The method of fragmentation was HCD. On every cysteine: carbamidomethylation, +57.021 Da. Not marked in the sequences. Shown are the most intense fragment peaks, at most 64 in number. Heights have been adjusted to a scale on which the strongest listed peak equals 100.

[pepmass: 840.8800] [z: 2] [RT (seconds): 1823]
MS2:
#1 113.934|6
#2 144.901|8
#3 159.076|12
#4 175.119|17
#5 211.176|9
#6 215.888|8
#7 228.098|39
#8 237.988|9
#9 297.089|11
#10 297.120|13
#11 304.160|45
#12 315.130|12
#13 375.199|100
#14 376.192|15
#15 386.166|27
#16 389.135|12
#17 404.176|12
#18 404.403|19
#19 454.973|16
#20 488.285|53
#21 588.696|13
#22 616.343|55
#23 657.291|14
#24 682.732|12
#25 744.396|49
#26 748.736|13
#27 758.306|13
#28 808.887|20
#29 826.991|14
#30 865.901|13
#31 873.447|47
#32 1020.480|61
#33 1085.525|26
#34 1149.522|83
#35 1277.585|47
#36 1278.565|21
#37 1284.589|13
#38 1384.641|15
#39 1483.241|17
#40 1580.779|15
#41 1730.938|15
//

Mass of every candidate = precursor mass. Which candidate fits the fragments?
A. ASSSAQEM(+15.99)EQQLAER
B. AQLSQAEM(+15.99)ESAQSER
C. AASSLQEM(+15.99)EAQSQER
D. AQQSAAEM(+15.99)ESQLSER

Candidate A. b and y ion matches: 12 for A, 2 for B, 2 for C and 2 for D.

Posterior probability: 0.99
Assignments: 159.08 = b2, 175.12 = y1, 228.10 = b3-H2O, 304.16 = y2, 315.13 = b4-H2O, 375.20 = y3, 386.17 = b5-H2O, 404.18 = b5, 488.29 = y4, 616.34 = y5, 744.40 = y6, 873.45 = y7, 1020.48 = y8, 1085.53 = y9-CH4SO, 1149.52 = y9, 1277.59 = y10